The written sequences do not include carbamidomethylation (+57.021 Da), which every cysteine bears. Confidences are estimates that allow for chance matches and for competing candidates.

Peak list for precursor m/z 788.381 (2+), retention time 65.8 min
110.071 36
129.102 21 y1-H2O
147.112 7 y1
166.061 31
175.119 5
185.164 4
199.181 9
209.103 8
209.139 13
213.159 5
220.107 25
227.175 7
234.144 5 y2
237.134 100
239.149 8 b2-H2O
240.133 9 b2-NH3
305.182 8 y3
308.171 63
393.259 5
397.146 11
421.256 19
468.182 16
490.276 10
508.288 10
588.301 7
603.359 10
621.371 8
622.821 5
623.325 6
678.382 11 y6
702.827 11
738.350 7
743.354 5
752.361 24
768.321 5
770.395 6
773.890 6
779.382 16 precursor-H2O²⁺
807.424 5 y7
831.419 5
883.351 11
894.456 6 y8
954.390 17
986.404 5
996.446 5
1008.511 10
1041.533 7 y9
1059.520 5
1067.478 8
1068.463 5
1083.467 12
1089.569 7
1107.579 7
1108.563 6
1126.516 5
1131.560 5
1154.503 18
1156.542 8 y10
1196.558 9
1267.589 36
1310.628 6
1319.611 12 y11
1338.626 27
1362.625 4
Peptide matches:
1. QKYDFSEPYIASK [0.90]
Molecular formula: C73H106N16O23; Calculated mass: 1574.7617 Da; Cleavages seen: 9 of 12; Stretches of unproven order: Q1-K2, P8-I10

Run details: Cleavage enzyme: trypsin. Mass spectrometer Orbitrap Exploris 480, fragmentation HCD.